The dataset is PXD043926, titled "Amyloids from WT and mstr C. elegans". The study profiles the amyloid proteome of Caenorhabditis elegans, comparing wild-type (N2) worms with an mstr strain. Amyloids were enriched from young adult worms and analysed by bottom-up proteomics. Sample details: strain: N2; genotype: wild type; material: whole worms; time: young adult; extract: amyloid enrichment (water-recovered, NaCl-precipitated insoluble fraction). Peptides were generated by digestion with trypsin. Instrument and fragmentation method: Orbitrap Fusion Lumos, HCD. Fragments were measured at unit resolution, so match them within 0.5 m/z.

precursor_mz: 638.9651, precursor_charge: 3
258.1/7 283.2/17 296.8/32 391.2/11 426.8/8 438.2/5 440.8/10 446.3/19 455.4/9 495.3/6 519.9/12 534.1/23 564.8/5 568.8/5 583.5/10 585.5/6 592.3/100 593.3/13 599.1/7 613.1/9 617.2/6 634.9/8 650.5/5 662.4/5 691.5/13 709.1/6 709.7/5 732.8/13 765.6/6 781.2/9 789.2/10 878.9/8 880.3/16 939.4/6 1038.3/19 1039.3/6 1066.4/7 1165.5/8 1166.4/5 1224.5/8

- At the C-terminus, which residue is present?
  It is glutamine (Q).

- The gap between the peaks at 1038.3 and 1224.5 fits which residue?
  Gap of 186.2 observed, consistent with residue mass 186.1 for tryptophan (W).

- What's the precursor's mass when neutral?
  Computed: 1913.873 Da. Method: (m/z − 1.00728) × 3.

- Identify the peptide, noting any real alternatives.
  - SAPEQHC[+57.0215]EVWVPGKYQ (almost certain)

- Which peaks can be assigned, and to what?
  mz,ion
296.8,y5^2
438.2,y3
519.9,b9^2
592.3,y5
593.3,y5 13C
613.1,b10^2
650.5,b6
662.4,b11^2
691.5,y6
878.9,y14^2
939.4,b8
1038.3,b9
1039.3,b9 13C
1224.5,b10

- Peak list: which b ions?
  b6, b8, b9, b10 and b11.

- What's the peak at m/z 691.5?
  The peak at m/z 691.5 is y6: the last 6 residues (VPGKYQ), charge 1+.